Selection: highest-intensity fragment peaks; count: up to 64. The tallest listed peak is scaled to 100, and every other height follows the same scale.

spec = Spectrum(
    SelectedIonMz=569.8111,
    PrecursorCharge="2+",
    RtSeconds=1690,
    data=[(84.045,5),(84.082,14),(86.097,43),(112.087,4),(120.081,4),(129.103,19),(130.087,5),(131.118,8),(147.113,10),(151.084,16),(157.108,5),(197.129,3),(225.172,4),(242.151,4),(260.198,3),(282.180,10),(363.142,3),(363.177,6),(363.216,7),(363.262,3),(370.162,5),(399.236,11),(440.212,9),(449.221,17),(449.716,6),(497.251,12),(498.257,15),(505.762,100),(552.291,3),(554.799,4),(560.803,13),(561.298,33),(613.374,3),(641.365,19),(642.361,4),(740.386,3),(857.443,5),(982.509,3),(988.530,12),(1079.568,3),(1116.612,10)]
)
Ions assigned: y1 = 147.113, y2 = 260.198, y4 = 498.257, y6 = 740.386, y8 = 982.509, b3 = 399.236, b5 = 641.365, b7++ = 440.212, y1-H2O = 129.103, y1-NH3 = 130.087, p-H2O++ = 560.803, p-NH3++ = 561.298, imm E-H2O = 84.045, imm K-NH3 = 84.082, imm L/I = 86.097, imm R-NH3 = 112.087
Best hit: RLEIESEIK plus a sodium ion in place of a proton (+21.982 Da), site not determined (0.90)
Species: Dictyostelium discoideum

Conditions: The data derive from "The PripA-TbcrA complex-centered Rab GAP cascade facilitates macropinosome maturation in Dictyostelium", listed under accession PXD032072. Taxonomy: Dictyostelium discoideum. The digesting enzyme was trypsin. How were the spectra acquired? On Q Exactive, using HCD.